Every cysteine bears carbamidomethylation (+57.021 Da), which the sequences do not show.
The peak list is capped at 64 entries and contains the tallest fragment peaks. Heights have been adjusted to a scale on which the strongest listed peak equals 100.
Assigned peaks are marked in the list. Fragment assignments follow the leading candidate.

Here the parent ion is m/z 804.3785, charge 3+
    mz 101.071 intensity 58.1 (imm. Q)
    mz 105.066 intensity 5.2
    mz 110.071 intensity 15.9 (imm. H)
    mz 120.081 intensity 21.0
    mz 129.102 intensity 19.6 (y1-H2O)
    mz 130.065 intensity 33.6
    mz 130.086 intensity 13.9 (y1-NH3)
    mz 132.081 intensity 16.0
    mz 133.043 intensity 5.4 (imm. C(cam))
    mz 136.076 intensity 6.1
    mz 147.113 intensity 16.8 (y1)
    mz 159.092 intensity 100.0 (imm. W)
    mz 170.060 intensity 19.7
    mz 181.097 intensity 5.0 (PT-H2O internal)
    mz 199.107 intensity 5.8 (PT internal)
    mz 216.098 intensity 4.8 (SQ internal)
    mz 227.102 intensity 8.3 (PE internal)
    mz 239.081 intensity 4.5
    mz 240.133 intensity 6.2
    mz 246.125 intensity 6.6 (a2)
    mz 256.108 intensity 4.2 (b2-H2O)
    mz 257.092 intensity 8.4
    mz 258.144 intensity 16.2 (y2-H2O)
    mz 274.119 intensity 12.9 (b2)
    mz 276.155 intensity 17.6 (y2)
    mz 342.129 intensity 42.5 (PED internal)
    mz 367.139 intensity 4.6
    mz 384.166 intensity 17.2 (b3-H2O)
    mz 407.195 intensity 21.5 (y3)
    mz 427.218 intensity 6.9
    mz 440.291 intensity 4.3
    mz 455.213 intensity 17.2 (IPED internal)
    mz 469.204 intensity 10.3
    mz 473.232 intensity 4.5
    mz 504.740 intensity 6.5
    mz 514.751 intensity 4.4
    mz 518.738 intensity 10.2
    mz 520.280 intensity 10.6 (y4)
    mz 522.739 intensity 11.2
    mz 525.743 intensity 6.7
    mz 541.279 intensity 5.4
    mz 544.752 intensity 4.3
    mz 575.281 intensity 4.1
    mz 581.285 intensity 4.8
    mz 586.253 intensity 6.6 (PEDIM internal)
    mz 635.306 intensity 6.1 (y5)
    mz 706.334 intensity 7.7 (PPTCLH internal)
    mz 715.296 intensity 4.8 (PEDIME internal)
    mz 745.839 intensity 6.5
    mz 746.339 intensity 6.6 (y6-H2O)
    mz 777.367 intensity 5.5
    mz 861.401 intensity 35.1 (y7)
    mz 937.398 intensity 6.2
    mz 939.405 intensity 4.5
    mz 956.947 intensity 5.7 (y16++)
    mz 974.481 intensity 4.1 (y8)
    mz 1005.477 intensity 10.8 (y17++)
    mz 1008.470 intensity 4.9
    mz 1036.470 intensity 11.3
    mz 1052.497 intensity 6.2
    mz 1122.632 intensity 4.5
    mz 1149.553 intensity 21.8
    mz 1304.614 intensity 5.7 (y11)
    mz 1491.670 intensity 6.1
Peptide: WSQPPTCLHACVIPEDIMEK, 0.99
Molecular formula: C105H163N27O32S3 | Mass error: +0.7 ppm | Cleavages seen: 11 of 19

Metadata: Organism: Rattus norvegicus. The protease used was trypsin.